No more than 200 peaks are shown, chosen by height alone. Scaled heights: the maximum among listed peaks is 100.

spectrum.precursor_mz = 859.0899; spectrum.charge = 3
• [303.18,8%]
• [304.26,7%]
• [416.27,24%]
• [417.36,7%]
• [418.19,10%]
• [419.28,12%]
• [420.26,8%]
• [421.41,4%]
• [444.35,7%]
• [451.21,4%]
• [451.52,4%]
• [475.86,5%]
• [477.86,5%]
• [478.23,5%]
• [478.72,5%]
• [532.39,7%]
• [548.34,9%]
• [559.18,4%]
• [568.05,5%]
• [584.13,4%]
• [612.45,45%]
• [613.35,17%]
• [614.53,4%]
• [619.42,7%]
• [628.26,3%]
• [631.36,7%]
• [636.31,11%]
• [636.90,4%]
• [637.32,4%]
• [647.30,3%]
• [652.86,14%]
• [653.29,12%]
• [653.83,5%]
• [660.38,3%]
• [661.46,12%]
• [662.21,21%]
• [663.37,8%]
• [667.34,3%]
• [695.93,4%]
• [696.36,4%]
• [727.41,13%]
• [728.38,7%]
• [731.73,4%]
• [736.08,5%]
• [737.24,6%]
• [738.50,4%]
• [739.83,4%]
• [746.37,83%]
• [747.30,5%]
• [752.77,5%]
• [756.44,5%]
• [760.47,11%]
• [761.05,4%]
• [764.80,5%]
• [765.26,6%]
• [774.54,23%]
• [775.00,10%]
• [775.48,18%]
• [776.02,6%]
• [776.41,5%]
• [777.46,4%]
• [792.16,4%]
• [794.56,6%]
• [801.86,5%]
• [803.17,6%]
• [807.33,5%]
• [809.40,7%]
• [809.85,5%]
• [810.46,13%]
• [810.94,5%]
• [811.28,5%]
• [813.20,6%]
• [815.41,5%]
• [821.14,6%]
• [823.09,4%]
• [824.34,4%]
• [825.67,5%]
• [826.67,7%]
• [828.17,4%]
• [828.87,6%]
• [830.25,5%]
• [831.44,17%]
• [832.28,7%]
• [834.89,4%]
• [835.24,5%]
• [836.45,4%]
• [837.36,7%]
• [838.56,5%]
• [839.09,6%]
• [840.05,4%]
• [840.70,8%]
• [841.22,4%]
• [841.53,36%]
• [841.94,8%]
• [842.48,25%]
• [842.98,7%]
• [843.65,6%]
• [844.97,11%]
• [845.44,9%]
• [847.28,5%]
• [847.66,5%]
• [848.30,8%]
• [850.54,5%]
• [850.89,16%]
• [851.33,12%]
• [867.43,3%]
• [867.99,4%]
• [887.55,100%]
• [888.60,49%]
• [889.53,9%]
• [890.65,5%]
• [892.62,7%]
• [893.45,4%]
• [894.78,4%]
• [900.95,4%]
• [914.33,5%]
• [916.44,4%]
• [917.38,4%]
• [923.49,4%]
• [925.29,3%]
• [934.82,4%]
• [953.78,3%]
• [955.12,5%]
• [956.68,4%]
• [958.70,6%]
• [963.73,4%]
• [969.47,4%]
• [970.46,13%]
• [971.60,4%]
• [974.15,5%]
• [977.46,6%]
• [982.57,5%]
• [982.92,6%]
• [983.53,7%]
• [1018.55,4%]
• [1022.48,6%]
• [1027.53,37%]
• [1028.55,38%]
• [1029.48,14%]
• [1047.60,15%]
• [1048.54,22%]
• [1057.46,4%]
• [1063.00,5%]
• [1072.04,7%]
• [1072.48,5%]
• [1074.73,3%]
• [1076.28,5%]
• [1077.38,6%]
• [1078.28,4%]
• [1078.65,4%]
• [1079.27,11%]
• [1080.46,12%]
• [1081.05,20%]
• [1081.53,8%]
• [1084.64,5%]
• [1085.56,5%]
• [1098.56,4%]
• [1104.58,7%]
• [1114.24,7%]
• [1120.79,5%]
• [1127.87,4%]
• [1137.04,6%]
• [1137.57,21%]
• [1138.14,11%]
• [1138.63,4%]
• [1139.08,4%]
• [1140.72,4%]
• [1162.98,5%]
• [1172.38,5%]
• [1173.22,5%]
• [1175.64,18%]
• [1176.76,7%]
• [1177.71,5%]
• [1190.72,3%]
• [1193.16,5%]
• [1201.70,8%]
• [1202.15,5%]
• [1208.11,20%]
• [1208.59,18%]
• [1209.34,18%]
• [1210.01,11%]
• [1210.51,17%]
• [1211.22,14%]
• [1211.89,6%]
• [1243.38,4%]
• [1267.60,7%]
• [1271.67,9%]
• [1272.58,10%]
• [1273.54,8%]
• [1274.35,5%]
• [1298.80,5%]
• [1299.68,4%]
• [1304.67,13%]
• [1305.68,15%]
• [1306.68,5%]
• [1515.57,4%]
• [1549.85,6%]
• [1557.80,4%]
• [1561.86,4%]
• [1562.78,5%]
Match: [TMTpro]-NIELIC[Carbamidomethyl]QEN[Deamidated]EGENDPVLQR, probability 0.90
Formula: C101[13C]7H176N28[15N]2O40S; Theoretical neutral mass: 2574.2556 Da; Precursor mass error: -3.0 ppm; Explained intensity: 30%; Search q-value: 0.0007; Observed mass: 2574.248 Da
Matched peaks: 303.18 [y2+] | 416.27 [y3+] | 417.36 [y3+ isotope] | 419.28 [b1+] | 532.39 [b2+] | 612.45 [y5+] | 613.35 [y5+ isotope] | 636.31 [y11++] | 652.86 [b8++] | 661.46 [b3+] | 727.41 [y6+] | 728.38 [y6+ isotope] | 774.54 [b4+] | 775.00 [b10++] | 841.53 [y7+] | 844.97 [y14++] | 887.55 [b5+] | 888.60 [b5+ isotope] | 970.46 [y8+] | 971.60 [y8+ isotope] | 1027.53 [y9+] | 1047.60 [b6+] | 1079.27 [y18++] | 1080.46 [b16++] | 1175.64 [b7+] | 1176.76 [b7+ isotope] | 1271.67 [y11+] | 1304.67 [b8+]

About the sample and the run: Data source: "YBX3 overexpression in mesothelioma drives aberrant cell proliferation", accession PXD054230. Sample species: Homo sapiens. Experimental condition: material: cultured cells; mixed conditions: mesothelioma patient-derived cell lines 7T, 8T, 13T and healthy primary control cells. Proteolytic enzyme: trypsin. The peptide ions were fragmented by CID; the mass spectrometer was Orbitrap Fusion Lumos. Expect fragment mass errors of up to 0.5 m/z.